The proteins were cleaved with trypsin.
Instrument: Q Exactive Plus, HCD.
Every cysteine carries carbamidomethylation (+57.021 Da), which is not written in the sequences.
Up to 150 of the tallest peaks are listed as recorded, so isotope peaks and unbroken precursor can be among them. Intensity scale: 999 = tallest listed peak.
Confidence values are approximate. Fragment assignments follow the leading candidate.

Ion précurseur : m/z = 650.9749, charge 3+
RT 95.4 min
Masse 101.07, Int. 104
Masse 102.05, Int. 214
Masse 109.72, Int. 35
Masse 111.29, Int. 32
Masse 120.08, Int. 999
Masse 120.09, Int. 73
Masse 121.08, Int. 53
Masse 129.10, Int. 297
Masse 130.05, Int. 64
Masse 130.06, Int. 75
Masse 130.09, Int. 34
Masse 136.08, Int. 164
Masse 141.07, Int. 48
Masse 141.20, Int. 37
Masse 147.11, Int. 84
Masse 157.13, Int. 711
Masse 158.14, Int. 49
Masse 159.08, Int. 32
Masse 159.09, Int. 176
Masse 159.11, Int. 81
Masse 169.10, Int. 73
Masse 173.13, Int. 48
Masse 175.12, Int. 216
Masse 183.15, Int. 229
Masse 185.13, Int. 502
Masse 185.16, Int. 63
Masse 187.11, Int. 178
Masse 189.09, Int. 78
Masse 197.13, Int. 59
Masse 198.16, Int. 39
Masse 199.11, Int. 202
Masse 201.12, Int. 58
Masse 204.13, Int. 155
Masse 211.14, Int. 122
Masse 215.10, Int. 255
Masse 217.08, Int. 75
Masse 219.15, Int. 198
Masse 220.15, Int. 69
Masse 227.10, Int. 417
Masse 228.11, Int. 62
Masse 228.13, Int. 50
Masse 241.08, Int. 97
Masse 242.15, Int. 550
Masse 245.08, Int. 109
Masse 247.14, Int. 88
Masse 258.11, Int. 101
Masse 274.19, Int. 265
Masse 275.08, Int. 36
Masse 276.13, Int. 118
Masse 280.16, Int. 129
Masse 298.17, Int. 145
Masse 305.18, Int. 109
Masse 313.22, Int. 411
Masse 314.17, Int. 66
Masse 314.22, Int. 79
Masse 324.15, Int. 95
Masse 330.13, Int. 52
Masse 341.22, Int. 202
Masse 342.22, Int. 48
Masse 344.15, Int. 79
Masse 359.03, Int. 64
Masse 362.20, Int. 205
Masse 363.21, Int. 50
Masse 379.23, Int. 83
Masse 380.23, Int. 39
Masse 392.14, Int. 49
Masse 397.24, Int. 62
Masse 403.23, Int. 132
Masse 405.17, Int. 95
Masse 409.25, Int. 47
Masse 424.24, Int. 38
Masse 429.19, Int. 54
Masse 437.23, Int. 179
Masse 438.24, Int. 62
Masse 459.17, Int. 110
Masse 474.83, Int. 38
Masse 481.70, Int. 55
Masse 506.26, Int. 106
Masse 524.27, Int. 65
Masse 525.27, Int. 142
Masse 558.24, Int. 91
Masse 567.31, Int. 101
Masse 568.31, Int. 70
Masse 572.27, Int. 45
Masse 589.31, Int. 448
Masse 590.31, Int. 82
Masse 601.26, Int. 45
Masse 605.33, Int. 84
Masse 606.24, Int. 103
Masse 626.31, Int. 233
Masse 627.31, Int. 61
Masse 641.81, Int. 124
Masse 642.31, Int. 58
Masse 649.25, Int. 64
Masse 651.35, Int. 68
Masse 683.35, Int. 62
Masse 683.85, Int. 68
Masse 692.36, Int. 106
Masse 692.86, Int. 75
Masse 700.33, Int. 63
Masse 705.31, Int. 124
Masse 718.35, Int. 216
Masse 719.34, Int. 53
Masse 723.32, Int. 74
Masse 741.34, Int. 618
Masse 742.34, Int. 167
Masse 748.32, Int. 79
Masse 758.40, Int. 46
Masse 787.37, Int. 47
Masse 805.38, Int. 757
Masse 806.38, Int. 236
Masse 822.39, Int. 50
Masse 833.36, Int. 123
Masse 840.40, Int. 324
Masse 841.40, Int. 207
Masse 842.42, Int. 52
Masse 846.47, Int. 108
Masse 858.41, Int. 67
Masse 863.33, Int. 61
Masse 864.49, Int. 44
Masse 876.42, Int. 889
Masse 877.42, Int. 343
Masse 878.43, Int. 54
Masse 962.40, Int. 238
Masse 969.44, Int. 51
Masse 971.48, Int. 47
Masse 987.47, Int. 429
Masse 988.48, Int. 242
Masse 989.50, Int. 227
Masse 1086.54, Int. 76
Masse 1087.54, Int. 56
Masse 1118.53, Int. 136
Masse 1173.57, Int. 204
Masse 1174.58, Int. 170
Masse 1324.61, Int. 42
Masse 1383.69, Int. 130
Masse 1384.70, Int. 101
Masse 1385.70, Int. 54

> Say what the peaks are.
101.07 -> immonium Q; 102.05 -> immonium E; 120.08 -> immonium F; 121.08 -> immonium F isotope; 159.09 -> immonium W; 175.12 -> y1; 187.11 -> a2; 215.10 -> b2; 274.19 -> y2; 314.17 -> b3; 330.13 -> internal-DVD; 344.15 -> internal-VDE; 392.14 -> internal-DEF; 403.23 -> y3; 405.17 -> internal-EFQ; 429.19 -> b4; 459.17 -> internal-DVDE; 558.24 -> b5; 589.31 -> y4; 590.31 -> y4 isotope; 700.33 -> y5-H2O; 705.31 -> b6; 718.35 -> y5; 787.37 -> y6-H2O; 805.38 -> y6; 806.38 -> y6 isotope; 833.36 -> b7; 858.41 -> y7-H2O; 876.42 -> y7; 877.42 -> y7 isotope; 878.43 -> y7 2nd isotope; 962.40 -> b8; 971.48 -> y8-H2O; 989.50 -> y8; 1118.53 -> y9

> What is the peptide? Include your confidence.
VDVDEFQEIASEWEVR
Assignment confidence: very strong, 99%